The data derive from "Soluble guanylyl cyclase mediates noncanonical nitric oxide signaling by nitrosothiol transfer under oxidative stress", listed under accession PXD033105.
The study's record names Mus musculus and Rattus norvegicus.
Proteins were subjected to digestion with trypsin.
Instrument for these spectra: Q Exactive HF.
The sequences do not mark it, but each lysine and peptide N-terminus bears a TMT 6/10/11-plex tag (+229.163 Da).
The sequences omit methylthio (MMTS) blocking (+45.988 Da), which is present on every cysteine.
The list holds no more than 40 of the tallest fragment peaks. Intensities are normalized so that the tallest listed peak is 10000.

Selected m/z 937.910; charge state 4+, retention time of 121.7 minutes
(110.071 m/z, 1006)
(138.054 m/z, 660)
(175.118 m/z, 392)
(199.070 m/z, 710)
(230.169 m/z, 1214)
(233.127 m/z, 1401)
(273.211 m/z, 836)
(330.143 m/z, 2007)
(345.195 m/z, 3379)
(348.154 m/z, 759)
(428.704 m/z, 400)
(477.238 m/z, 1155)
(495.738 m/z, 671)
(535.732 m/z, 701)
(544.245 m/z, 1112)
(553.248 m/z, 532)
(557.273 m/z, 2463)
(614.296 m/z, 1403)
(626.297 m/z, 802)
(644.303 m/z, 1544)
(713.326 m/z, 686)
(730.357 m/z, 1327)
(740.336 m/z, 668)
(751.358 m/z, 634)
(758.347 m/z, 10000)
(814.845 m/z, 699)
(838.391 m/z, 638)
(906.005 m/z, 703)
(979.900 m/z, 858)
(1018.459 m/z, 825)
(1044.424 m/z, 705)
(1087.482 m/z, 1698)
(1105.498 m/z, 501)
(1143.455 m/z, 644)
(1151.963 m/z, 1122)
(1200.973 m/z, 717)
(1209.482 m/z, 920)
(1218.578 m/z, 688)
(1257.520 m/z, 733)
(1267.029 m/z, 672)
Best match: DPDSNPYSLLDNTESDQTADTDASESHHSTNR
Posterior probability: 0.99
Modifications: only the fixed ones
Elemental formula: C148[13C]4H231N44[15N]O66
Monoisotopic mass: 3747.6207 Da
Explained intensity: 81%
Bonds covered: 17 of 31
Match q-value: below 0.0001
Precursor neutral mass: 3747.611 Da
Identified fragments:
m/z 110.07: imm(H)
m/z 175.12: y1
m/z 230.17: tag ion
m/z 330.14: internal PYS-H2O
m/z 345.20: b1
m/z 348.15: internal PYS
m/z 477.24: y4
m/z 557.27: b3
m/z 614.30: y5
m/z 626.30: b4-H2O
m/z 644.30: b4
m/z 730.36: a5
m/z 740.34: b5-H2O
m/z 751.36: y6
m/z 758.35: b5
m/z 814.85: y15++
m/z 838.39: y7
m/z 979.90: y18++
m/z 1018.46: b7
m/z 1044.42: y19++
m/z 1087.48: b8-H2O
m/z 1105.50: b8
m/z 1143.46: y21-NH3++
m/z 1151.96: y21++
m/z 1200.97: y22-NH3++
m/z 1209.48: y22++
m/z 1218.58: b9
m/z 1257.52: y23-NH3++